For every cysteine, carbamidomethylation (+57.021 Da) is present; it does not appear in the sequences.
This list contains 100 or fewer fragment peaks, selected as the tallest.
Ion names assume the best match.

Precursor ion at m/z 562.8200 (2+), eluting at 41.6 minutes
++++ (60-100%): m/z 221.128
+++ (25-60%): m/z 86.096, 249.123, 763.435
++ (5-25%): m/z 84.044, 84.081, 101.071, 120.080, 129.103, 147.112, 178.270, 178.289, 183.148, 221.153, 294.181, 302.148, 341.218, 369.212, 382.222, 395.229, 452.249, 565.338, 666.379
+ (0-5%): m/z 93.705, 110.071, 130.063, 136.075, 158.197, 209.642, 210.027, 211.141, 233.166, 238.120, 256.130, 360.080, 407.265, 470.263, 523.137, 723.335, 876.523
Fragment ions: 147.112 [y1], 294.181 [y2], 395.229 [y3], 565.338 [y5], 666.379 [y6], 763.435 [y7], 382.222 [y7^2], 876.523 [y8], 249.123 [b2], 129.103 [y1-H2O], 221.128 [a2], 238.120 [int. PTG-H2O], 256.130 [int. PTG], 369.212 [int. LPTG], 470.263 [int. PTGIT], 84.081 [imm K-NH3], 86.096 [imm L/I], 120.080 [imm F]
Ranked matches: {"TFLPTGITFK": "99%"}
Mods: none | Calculated monoisotopic mass: 1123.6277 Da | Precursor error: -2.0 ppm | Bonds covered: 7 of 9 | Taxon: Homo sapiens

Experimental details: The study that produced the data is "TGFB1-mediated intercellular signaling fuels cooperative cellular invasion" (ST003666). This sample is of Homo sapiens origin. Experimental condition: material: conditioned medium; strain: leader subpopulation. Protease: trypsin. The instrument was Thermo Orbitrap Fusion Lumos Tribrid, and the fragmentation method was HCD.